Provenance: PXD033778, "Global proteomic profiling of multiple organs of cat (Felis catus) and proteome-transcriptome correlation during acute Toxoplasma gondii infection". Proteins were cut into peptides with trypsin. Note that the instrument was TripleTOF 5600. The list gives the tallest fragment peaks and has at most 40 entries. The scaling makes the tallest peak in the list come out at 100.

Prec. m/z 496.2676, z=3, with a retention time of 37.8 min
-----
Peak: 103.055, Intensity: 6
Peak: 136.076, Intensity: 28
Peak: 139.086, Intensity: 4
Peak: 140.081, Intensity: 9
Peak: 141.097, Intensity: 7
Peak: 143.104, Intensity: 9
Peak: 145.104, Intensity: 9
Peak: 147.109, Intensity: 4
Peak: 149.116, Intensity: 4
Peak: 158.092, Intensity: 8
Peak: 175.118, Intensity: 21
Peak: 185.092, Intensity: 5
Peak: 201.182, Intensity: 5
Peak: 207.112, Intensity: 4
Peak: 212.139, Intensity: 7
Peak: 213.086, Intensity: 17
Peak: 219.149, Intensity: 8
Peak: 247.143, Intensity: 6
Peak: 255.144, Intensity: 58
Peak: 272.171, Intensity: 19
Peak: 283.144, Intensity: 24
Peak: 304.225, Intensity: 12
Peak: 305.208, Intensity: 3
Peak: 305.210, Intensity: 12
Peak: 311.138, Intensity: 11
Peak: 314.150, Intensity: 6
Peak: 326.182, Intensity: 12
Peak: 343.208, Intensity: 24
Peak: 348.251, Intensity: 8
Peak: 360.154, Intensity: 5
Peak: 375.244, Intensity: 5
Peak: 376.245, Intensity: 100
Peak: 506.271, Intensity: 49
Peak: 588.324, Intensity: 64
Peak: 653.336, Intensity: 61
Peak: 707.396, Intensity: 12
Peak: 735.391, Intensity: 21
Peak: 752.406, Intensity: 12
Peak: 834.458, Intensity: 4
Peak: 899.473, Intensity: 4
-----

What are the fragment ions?
175.118 is y1 +R; 272.171 is y2 +P; 343.208 is y3 +A; 506.271 is y4 +Y; 653.336 is y5 +F; 752.406 is y6 +V; 899.473 is y7 +F; 376.245 is b1 +(itraq8)-A; 588.324 is b3 +PD; 735.391 is b4 +F; 834.458 is b5 +V; 158.092 is y1-NH3; 255.144 is y2-NH3; 326.182 is y3-NH3; 348.251 is a1; 707.396 is a4; 185.092 is int(PD-CO); 213.086 is int(PD); 219.149 is int(FV-CO); 247.143 is int(FV); 283.144 is int(FY-CO); 311.138 is int(FY); 360.154 is int(PDF); 136.076 is immonium Y; 305.210 is tag ion

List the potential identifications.
(itraq8)-APDFVFYAPR (prob. 99%)

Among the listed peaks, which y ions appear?
y1, y2, y3, y4, y5, y6 and y7.

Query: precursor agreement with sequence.
Theoretical m/z = 496.2714, thus error = -7.6 ppm.

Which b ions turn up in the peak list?
b1, b3, b4 and b5.